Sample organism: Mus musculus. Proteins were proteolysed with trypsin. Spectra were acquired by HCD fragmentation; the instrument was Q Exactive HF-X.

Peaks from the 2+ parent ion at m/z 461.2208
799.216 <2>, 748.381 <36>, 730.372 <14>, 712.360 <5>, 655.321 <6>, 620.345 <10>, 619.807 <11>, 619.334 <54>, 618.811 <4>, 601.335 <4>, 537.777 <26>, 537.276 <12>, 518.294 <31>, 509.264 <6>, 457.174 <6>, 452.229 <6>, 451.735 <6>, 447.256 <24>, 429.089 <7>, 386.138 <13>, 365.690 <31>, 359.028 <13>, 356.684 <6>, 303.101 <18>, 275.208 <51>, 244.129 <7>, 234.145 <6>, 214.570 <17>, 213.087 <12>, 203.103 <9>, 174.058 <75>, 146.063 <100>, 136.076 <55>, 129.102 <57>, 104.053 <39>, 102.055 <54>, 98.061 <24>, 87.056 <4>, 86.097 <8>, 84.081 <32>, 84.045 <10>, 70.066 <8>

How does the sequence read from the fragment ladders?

Precursor m/z = 461.2208, charge = 2+, neutral mass = 920.427 Da.

y series, read from the C-terminus, starting from water plus a proton (19.018):
y2 275.208: +256.190 = possibly K + K
y4 447.256: +172.048 = a gap, perhaps D + G
y5 518.294: +71.038 = A
y7 748.381: +230.087 = a gap, perhaps E + T
Gap from the last y ion to MH+: 173.05 = M with the terminal +42.01

b ladder (N-terminus first), start = proton (1.007):
b1 174.058: +173.051 = M with the terminal +42.01
b2 303.101: +129.043 = E

Given the precursor mass, the b ion at 303.101 and the y ion at 518.294 break bonds that are 101.05 apart: T

Sequence with mass gaps: [Acetyl]-META(172.048 Da)(256.190 Da).

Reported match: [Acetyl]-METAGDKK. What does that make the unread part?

- GD: calculated 172.048, observed 172.048
- KK: calculated 256.190, observed 256.190
The peptide's calculated mass is 920.427 Da.

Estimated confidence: 99%
Matched peaks: 84.045 is immonium E-H2O, 84.081 is immonium K-NH3, 102.055 is immonium E, 104.053 is immonium M, 129.102 is y1-H2O, 146.063 is a1, 174.058 is b1, 244.129 is internal DK, 275.208 is y2, 303.101 is b2, 365.690 is y7-H2O++, 386.138 is b3-H2O, 447.256 is y4, 457.174 is b4-H2O, 518.294 is y5, 601.335 is y6-H2O, 730.372 is y7-H2O, 748.381 is y7